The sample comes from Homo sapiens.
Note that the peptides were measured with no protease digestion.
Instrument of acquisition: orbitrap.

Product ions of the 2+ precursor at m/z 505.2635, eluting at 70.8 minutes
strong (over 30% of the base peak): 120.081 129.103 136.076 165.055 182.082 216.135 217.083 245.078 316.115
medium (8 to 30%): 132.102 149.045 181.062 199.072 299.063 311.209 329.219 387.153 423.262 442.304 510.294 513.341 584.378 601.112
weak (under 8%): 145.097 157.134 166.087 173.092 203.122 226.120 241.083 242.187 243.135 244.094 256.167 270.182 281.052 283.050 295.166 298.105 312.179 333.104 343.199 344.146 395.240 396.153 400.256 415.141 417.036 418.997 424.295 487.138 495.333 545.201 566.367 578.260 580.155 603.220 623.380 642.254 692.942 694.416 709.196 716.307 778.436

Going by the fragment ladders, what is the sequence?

For precursor m/z 505.2635 and charge 2+: neutral mass 1008.512 Da.

y-ion ladder, read starting at the C-terminus, from H2O plus a proton (19.018):
y1 182.082: +163.064 = Y
y2 295.166: +113.084 = L/I
y3 423.262: +128.096 = K
y4 510.294: +87.032 = S
y5 623.380: +113.086 = L/I
y6 694.416: +71.036 = A
From the last y ion up to MH+: 315.10 = a gap consistent with E + W

Reading from the N-terminal end, the b series starts at a proton (1.007):
b2 245.078: +244.071 = a gap consistent with D + E, or M(+15.99) + P
b3 316.115: +71.037 = A
b4 387.153: +71.038 = A

These singly charged ions give only part of the sequence: <244.071>AALSKLY. L is written for L/I.

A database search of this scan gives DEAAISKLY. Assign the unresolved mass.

DE accounts for the 244.071 gap (calc. 244.070).
Its calculated mass is 1008.513 Da, and the precursor gives 1008.512.

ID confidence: almost certain, 99%
Annotated peaks:
immonium Y	136.076
y(1)	182.082
internal SK	216.135
a(2)	217.083
internal KL	242.187
b(2)	245.078
internal AAI	256.167
y(2)	295.166
b(3)-H2O	298.105
internal ISK-H2O	311.209
b(3)	316.115
internal ISK	329.219
internal AAIS	343.199
b(4)	387.153
internal AISK	400.256
y(3)	423.262
internal ISKL	442.304
y(4)	510.294
y(5)	623.380
y(6)	694.416